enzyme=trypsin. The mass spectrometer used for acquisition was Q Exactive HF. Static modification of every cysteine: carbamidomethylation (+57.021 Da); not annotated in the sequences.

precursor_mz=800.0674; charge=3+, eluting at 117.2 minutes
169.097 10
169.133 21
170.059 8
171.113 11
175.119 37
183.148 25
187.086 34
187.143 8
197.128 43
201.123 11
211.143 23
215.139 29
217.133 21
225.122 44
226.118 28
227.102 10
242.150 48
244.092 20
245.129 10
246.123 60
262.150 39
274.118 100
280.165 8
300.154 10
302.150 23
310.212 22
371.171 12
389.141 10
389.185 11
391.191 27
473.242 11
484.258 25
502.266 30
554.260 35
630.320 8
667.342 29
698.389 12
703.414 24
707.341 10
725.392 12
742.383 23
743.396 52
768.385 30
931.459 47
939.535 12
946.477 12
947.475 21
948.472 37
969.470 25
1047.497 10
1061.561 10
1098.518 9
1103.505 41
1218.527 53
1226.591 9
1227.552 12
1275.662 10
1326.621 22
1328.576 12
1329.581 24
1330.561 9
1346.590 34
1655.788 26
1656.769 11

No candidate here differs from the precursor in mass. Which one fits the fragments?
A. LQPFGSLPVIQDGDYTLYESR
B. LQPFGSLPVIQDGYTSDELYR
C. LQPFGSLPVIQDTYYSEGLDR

It's A: LQPFGSLPVIQDGDYTLYESR. b and y ions that find a matching peak: 15 for A, 9 for B and 9 for C.

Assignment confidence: 99%
Annotation: 175.119 = y1, 262.150 = y2, 391.191 = y3, 554.260 = y4, 667.342 = y5, 768.385 = y6, 931.459 = y7, 1103.505 = y9, 1218.527 = y10, 1346.590 = y11, 1655.788 = y14, 242.150 = b2, 630.320 = b6, 743.396 = b7, 939.535 = b9, 245.129 = y2-NH3, 1328.576 = y11-H2O, 1329.581 = y11-NH3, 948.472 = y17-NH3++, 225.122 = b2-NH3, 725.392 = b7-H2O, 169.133 = int PV-CO, 183.148 = int LP-CO, 187.143 = int TL-CO, 197.128 = int PV, 201.123 = int SL, 211.143 = int LP, 215.139 = int TL, 226.118 = int QP, 244.092 = int QD, 302.150 = int PFG, 310.212 = int LPV, 389.185 = int PFGS, 502.266 = int PFGSL